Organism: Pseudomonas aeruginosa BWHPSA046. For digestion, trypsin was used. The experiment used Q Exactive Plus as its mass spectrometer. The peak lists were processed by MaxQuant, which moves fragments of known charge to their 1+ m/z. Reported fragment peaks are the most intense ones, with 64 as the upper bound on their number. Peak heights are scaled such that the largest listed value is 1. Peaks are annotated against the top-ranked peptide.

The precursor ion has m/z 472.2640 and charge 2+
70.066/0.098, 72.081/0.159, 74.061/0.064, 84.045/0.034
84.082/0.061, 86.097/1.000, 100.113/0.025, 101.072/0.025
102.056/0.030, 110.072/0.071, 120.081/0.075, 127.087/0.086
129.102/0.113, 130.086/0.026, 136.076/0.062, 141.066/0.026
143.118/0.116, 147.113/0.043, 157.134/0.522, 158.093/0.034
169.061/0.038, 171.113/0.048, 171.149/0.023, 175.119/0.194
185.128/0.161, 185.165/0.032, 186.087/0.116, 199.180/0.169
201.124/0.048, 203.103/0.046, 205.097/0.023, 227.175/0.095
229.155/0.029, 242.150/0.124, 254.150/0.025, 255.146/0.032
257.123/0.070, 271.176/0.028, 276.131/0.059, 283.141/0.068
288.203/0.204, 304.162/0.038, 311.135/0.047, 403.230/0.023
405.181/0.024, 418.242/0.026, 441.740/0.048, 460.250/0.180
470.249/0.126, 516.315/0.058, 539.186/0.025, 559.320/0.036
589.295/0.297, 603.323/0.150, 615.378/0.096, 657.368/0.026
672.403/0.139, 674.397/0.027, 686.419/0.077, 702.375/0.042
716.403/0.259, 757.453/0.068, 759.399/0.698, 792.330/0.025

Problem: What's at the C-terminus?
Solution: R, that is, arginine.

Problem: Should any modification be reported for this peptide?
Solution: No modification to report.

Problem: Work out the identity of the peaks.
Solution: y1 +R = 175.119, y2 +E = 304.162, y3 +V = 403.230, y4 +G = 460.250, y5 +E = 589.295, y6 +I = 702.375, y7 +G = 759.399, b2 +AL = 185.128, b3 +G = 242.150, y1-NH3 = 158.093, a2 = 157.134, int LG-CO = 143.118, int LG = 171.113, imm V = 72.081, imm E-H2O = 84.045, imm L/I = 86.097, imm E = 102.056

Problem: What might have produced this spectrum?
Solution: ALGIEGVER - near certain, 99%